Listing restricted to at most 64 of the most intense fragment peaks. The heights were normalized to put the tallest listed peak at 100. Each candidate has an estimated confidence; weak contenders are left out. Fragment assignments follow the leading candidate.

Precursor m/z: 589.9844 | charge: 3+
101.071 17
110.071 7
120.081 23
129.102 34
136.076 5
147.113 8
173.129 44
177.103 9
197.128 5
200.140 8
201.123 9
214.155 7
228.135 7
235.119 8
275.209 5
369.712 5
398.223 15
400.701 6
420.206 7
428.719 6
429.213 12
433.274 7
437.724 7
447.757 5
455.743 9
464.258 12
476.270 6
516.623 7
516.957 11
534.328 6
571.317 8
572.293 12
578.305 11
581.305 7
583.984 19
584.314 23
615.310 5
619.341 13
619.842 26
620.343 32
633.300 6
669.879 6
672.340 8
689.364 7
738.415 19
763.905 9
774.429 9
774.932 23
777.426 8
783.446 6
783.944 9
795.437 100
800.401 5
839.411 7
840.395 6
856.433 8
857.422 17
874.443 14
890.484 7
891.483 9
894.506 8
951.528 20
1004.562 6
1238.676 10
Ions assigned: a1 101.07, immonium F 120.08, y1-H2O 129.10, y1 147.11, AK internal 200.14, a2 214.16, y2 275.21, y7++ 369.71, y8++ 398.22, b7-NH3++ 400.70, b8-H2O++ 428.72, b8-NH3++ 429.21, y4 433.27, b8++ 437.72, y9++ 447.76, y10++ 476.27, y5 534.33, prec-H2O+++ 583.98, prec-NH3+++ 584.31, b5-NH3 615.31, b6-NH3 672.34, b6 689.36, y7 738.42, y15++ 763.91, y8-H2O 777.43, y8 795.44, b7-NH3 800.40, b8-H2O 856.43, b8-NH3 857.42, b8 874.44, y9 894.51, y10 951.53
Match: QLKDFGQGVGFGTSAKK
Probability correct: 99%
Theoretical neutral mass: 1766.9315 Da
Explained intensity: 56%
Bonds covered: 10 of 16
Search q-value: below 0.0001

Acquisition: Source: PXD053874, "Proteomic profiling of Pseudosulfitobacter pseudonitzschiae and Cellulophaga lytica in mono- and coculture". The study covers Cellulophaga lytica and Pseudosulfitobacter pseudonitzschiae. Sample conditions: material: cells from agar colonies; medium: RMAR agar (1.2% agar). Digestion enzyme: trypsin. Instrument: Orbitrap Exploris 480; fragmentation: HCD.